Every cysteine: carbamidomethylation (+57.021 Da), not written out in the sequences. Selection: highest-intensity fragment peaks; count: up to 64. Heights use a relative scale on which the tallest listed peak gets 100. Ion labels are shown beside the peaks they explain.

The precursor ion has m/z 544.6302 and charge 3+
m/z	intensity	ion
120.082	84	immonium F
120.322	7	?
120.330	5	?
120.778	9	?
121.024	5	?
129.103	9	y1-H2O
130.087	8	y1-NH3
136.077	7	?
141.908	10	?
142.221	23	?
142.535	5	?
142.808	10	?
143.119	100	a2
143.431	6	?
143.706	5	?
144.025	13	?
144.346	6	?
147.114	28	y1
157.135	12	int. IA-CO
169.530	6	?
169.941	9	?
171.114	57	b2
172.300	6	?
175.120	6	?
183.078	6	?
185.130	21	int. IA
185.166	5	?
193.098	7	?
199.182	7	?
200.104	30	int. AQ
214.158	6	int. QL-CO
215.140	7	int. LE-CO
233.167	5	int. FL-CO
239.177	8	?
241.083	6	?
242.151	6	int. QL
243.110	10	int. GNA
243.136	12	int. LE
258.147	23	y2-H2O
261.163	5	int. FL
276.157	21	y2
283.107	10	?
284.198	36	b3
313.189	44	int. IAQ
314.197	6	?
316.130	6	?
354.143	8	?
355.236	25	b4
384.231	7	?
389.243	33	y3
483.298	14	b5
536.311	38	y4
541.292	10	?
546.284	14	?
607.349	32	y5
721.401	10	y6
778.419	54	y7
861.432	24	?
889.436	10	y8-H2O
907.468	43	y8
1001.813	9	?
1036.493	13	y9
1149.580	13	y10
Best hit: AVIAQLEEGNAFLEK
Match confidence: confident, 99%
Chemical formula: C73H118N18O24
Error: +7.4 ppm
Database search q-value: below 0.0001
Neutral mass: 1630.869 Da
Residues the ladder does not order: A1-V2

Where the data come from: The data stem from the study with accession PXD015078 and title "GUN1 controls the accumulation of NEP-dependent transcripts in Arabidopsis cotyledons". Sample source (organism): Arabidopsis thaliana. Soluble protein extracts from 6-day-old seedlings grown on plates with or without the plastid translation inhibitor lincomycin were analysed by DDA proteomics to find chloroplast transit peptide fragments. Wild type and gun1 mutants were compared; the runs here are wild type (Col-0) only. Experimental condition: strain: Col-0; genotype: wild type; material: seedlings (cotyledons); treatment: lincomycin; time: 6 days after sowing; extract: soluble protein fraction. The peptides result from digestion with trypsin. Instrument of acquisition: Q Exactive.